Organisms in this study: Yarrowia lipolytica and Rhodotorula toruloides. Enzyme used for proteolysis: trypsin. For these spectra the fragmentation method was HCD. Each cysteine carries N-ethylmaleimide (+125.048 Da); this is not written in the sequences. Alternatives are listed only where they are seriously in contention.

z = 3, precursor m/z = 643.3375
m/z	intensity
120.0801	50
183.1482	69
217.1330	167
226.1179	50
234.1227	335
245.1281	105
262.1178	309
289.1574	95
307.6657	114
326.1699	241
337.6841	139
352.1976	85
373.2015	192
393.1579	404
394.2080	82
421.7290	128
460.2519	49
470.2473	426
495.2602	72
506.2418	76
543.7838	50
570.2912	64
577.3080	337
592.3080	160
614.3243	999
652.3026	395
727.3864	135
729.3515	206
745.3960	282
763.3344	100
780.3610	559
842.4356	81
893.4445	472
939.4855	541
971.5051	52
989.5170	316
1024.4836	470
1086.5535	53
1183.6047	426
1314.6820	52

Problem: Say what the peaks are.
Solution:
y4: 460.2519
y6 +PG: 614.3243
y6^2: 307.6657
y7 +D: 729.3515
y9 +PL: 939.4855
y9^2: 470.2473
y11 +PF: 1183.6047
y11^2: 592.3080
b3 +IHT: 352.1976
b5 +PQ: 577.3080
b5^2: 289.1574
b6^2 +P: 337.6841
b7 +A: 745.3960
b7^2: 373.2015
b8^2 +P: 421.7290
b9 +F: 989.5170
b9^2: 495.2602
b10^2 +P: 543.7838
b12 +LD: 1314.6820
b7-H2O: 727.3864
b9-H2O: 971.5051
PF-CO internal: 217.1330
PQ internal: 226.1179
PF internal: 245.1281
PLD internal: 326.1699
PQPA internal: 394.2080
PFPLD internal: 570.2912
imm F: 120.0801

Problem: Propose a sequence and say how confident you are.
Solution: {"IHTPQPAPFPLDPGPSTR": "almost certain, 99%"}
Looks chimeric with: NFMIQGGDFTR (2+, m/z 643.30): b2 262.1178, b3 393.1579, b4 506.2418, y6 652.3026, y7 780.3610, y8 893.4445, y9 1024.4836